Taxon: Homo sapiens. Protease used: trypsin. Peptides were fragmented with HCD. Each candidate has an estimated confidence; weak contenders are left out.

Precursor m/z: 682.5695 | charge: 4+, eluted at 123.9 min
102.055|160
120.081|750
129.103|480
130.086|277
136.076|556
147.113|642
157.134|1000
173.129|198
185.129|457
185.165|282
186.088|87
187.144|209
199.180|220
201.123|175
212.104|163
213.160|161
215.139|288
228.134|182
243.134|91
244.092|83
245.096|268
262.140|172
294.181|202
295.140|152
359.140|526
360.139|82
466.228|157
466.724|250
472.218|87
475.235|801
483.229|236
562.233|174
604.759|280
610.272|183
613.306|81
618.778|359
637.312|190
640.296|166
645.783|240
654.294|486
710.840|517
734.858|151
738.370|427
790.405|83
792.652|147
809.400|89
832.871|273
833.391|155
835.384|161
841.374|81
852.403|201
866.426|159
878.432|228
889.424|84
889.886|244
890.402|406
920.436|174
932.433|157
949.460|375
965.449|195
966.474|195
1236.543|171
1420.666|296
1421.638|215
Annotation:
mz,ion
157.134,a2
475.235,y8++
120.081,imm F
147.113,y1
359.140,int(PM[Oxidation]N)
710.840,b12++
654.294,b11++
129.103,y1-H2O
185.129,b2
738.370,y6
949.460,y8
1420.666,b12
215.139,int(LE-CO)
185.165,int(VI-CO)
604.759,b10++
130.086,y1-NH3
832.871,b14++
245.096,int(PM[Oxidation])
466.724,y8-NH3++
889.886,b15++
645.783,b11-NH3++
294.181,y2
852.403,y7
637.312,y5
640.296,b6
212.104,int(NP)
213.160,int(VI)
835.384,y7-NH3
102.055,imm E
932.433,y8-NH3
466.228,y8-H2O++
243.134,int(LE)
244.092,int(EN)
Hits:
- ALENDPDC[Carbamidomethyl]RHVIPM[Oxidation]NPNTDDLFK (0.99)
Chemical formula: C115H179N33O40S2 | Monoisotopic mass: 2726.2429 Da | Matched intensity: 66% | Bonds covered: 12 of 22 | Protein: Plastin-3 (PLS3, P13797) | Protein positions: 136-158 | Organism: Homo sapiens | Residues whose order the peaks leave open: A1-L2, E3-P6, D7-H10, P13-M14, D19-L21